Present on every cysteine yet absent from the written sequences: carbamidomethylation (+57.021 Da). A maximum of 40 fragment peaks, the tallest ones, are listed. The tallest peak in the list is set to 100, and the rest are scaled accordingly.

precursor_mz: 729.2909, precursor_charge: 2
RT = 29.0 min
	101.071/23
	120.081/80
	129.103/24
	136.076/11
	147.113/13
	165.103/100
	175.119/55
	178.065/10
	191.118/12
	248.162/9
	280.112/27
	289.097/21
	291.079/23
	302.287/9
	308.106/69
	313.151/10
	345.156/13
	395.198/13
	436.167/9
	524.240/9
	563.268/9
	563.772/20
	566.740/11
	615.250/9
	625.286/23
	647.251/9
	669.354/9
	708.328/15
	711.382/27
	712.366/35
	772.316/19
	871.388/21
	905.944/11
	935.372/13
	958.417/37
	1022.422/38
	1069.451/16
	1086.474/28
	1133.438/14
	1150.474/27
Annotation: {"immonium F": 120.081, "b2+": 308.106, "y8+": 1022.422, "y8-CH4SO+": 958.417, "y9-CH4SO+": 1086.474, "a2+": 280.112, "y9+": 1150.474, "y1-H2O+": 129.103, "y5+": 625.286, "immonium Q": 101.071, "y7-CH4SO+": 871.388, "internal-CQ": 289.097, "y6+": 772.316, "y6-CH4SO+": 708.328, "y9-NH3+": 1133.438, "y7+": 935.372, "y3+": 395.198, "y1+": 147.113, "y9-H2O++": 566.740, "immonium Y": 136.076, "y5++": 313.151, "y10-NH3++": 647.251, "y2+": 248.162, "y4+": 524.240, "b3+": 436.167}
What it could be: {"FCQSYM[Oxidation]TEM[Oxidation]TK": "almost certain"}
Calculated monoisotopic mass: 1456.5673 Da | Error: -0.0 ppm | Explained intensity: 61% | Neutral mass: 1456.567 Da | Residues the ladder does not order: F1-C2

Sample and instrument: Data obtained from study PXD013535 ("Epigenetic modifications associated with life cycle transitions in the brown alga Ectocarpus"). Origin (species): Ectocarpus siliculosus. Recorded for this sample: strain: Ec32; material: histones from isolated nuclei; extract: acid-extracted histones, SDS-PAGE gel band, protease digest. For digestion, trypsin was used. Setup: Q Exactive HF-X, HCD.